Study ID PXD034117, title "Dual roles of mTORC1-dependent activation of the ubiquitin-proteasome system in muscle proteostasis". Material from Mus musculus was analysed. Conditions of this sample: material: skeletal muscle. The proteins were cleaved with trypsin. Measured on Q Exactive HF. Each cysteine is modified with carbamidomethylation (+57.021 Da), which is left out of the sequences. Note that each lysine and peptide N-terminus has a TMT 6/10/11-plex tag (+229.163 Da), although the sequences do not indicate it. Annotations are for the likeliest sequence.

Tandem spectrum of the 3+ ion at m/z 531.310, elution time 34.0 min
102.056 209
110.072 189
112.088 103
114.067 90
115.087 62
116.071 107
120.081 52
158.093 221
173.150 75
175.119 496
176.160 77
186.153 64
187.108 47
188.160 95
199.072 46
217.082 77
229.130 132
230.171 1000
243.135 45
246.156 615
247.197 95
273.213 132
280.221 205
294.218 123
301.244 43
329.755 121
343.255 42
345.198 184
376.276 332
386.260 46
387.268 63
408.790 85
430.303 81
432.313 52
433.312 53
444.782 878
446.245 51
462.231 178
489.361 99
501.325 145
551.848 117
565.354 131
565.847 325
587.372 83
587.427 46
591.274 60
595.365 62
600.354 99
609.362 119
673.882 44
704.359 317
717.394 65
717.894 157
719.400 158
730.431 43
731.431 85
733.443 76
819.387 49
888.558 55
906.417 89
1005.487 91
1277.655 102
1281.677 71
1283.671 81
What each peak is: 230.17 -> tag ion; 444.78 -> b4++; 246.16 -> y2; 175.12 -> y1; 565.85 -> b6++; 704.36 -> y6; 158.09 -> y1-NH3; 102.06 -> imm. E; 462.23 -> y4; 501.33 -> b5++; 229.13 -> y2-NH3; 294.22 -> b1++; 609.36 -> b7++; 112.09 -> imm. R-NH3; 600.35 -> b7-H2O++; 1005.49 -> y9; 906.42 -> y8; 217.08 -> internal ES; 387.27 -> b3++; 591.27 -> y5; 888.56 -> b4; 819.39 -> y7; 187.11 -> internal VS; 587.43 -> b1; 199.07 -> internal ES-H2O; 243.14 -> internal LE; 673.88 -> b8++
Peptide: KVSDLESEAR
Confidence: very strong
Mods: only the fixed ones
Chemical formula: C62[13C]8H120N16[15N]2O23
Theoretical neutral mass: 1590.8983 Da
Bond coverage: 9 of 9
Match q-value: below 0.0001
Taxon: Mus musculus
Precursor neutral mass: 1590.908 Da